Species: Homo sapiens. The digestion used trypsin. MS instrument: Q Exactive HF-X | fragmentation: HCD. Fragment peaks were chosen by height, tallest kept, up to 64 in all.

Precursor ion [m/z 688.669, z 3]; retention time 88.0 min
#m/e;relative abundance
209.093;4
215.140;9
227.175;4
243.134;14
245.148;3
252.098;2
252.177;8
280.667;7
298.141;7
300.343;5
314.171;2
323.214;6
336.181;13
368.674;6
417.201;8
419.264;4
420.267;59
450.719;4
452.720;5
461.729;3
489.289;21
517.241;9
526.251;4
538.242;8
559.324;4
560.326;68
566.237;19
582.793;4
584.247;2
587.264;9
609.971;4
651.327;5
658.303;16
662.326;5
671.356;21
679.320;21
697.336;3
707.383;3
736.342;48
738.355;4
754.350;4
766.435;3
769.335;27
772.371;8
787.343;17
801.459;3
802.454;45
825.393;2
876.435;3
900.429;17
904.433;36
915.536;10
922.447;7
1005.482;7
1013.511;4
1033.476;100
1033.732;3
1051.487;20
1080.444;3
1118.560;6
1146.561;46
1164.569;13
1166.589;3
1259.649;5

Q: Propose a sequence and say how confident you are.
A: EPYGHLGPAELLEAS[+79.9663]PAAR[+6.0201] (confidence 99%)

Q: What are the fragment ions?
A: 1033.476: b10-H2O, 560.326: y6-H3PO4, 420.267: y4, 736.342: b7-H2O, 1146.561: b11-H2O, 802.454: y8-H3PO4, 904.433: b9-H2O, 769.335: y7-H2O, 679.320: b6-H2O, 489.289: y5-H3PO4, 1051.487: b10, 566.237: b5-H2O, 900.429: y8, 787.343: y7, 658.303: y6, 243.134: EL internal, 1164.569: b11, 915.536: y9-H3PO4, 587.264: y5, 215.140: EL-CO internal, 517.241: b10-H2O 2+, 252.177: y2, 417.201: b8-H2O 2+, 280.667: y6-H3PO4 2+, 298.141: PAE internal, 922.447: b9, 368.674: b7-H2O 2+, 323.214: y3, 1259.649: b12-H2O, 452.720: b9-H2O 2+, 227.175: LL internal, 450.719: y8 2+, 582.793: b11 2+, 209.093: b2-H2O, 754.350: b7, 1013.511: y9, 526.251: b10 2+, 697.336: b6, 461.729: b9 2+, 245.148: y5-H3PO4 2+, 314.171: AEL internal, 584.247: b5

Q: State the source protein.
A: Ribosomal oxygenase 1 (RIOX1, Q9H6W3), residues 95 to 113.